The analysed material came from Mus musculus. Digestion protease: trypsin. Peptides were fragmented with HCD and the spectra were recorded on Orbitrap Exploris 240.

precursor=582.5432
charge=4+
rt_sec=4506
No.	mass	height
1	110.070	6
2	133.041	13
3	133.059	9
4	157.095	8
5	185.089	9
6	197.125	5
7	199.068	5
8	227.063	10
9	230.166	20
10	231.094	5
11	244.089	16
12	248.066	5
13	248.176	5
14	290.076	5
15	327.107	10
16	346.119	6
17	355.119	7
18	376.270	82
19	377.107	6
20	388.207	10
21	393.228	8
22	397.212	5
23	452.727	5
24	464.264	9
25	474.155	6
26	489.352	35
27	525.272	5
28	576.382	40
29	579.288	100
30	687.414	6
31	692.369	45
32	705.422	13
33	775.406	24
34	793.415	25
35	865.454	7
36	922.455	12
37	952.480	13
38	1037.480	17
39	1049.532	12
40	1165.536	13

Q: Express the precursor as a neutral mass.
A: 2326.144 Da, calculated as (m/z − 1.00728) × 4.

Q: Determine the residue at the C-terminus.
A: It is lysine (K).

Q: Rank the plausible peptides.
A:
1) (tmt)-YADLTEDQLPSC(cam)ESLK(tmt) (0.99)

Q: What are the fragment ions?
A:
133.041	C(cam) immonium
157.095	int(PS-CO)
185.089	int(PS)
230.166	tag ion
231.094	int(TE)
244.089	int(DQ)
248.066	int(SC(cam))
290.076	int(C(cam)E)
346.119	int(TED)
376.270	y1
377.107	int(SC(cam)E)
393.228	b1
464.264	b2
474.155	int(PSC(cam)E)
489.352	y2
525.272	y7++
576.382	y3
579.288	b3
687.414	y4-H2O
692.369	b4
705.422	y4
775.406	b5-H2O
793.415	b5
865.454	y5
922.455	b6
952.480	y6
1037.480	b7
1049.532	y7
1165.536	b8